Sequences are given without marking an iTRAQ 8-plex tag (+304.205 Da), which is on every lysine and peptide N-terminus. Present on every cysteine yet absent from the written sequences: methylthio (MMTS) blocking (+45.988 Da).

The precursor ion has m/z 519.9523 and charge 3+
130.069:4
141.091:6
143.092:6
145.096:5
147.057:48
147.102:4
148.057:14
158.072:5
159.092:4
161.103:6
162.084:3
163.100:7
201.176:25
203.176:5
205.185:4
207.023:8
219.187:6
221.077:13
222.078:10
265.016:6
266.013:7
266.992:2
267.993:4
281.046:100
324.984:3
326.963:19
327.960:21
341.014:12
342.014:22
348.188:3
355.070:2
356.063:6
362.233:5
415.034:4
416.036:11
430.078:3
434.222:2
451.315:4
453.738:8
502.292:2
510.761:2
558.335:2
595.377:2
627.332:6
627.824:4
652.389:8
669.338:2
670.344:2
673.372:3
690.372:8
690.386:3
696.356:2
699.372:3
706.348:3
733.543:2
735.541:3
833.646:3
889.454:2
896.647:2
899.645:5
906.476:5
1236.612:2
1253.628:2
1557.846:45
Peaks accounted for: 451.315 y1; 595.377 y3; 652.389 y4; 362.233 b1; 690.386 b4; 906.476 b6; 453.738 b6^2; 510.761 b8^2; 558.335 b3-17; 673.372 b4-17; 889.454 b6-17; 1557.846 p
Match: GRGDTDGGSK
Assignment confidence: 0.90
Chemical formula: C49[13C]14H108N20[15N]2O23
Theoretical neutral mass: 1556.8368 Da
Matched intensity: 16%
From protein: Inverted formin-2 (INF2, Q27J81)
Protein positions: 992-1001
Protein's organism: Homo sapiens
Observed mass: 1556.835 Da
Residues the ladder does not order: R2-D4, T5-D6

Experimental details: The analysed material came from Homo sapiens. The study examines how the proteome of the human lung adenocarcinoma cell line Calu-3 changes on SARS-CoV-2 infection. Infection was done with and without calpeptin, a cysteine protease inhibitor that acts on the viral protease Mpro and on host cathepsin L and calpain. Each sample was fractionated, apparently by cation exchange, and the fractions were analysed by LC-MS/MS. Proteolysis: trypsin. Spectra were acquired on TripleTOF 5600.